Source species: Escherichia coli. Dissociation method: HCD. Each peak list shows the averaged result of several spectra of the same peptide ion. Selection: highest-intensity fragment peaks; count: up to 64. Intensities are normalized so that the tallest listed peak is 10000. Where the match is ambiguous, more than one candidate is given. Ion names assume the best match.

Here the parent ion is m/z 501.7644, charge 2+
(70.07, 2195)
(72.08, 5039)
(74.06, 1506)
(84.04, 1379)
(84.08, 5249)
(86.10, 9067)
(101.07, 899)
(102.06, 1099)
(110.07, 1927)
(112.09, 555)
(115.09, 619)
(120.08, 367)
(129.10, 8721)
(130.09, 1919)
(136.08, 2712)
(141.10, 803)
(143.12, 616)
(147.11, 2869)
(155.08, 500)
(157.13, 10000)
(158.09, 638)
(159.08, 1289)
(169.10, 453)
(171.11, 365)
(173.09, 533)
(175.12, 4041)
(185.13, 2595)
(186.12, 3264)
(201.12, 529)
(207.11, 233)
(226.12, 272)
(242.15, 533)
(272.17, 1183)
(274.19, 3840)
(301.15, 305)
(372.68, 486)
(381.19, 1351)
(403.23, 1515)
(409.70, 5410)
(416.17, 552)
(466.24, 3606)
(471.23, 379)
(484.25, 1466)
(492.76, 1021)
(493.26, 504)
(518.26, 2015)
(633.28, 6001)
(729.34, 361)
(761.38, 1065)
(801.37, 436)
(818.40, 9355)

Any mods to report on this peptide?
Modifications to report: none.

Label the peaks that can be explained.
y(1) (175.12); y(2) (274.19); y(3) (403.23); y(4) (518.26); y(5) (633.28); y(6) (761.38); y(6)++ (381.19); y(7) (818.40); y(7)++ (409.70); y(8)++ (466.24); b(2) (185.13); b(3) (242.15); b(7) (729.34); y(1)-NH3 (158.09); y(6)-NH3++ (372.68); y(7)-NH3 (801.37); a(2) (157.13); prec-H2O++ (492.76); prec-NH3++ (493.26); int. LG-CO (143.12); int. LG (171.11); int. GK (186.12); int. GKD (301.15); int. GKDD (416.17); Imm-V (72.08); Imm-E-H2O (84.04); Imm-K-NH3 (84.08); Imm-L/I (86.10); Imm-E (102.06); Imm-R-NH3 (112.09)

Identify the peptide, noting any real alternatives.
ALGKDDEVR
Probability correct: 99%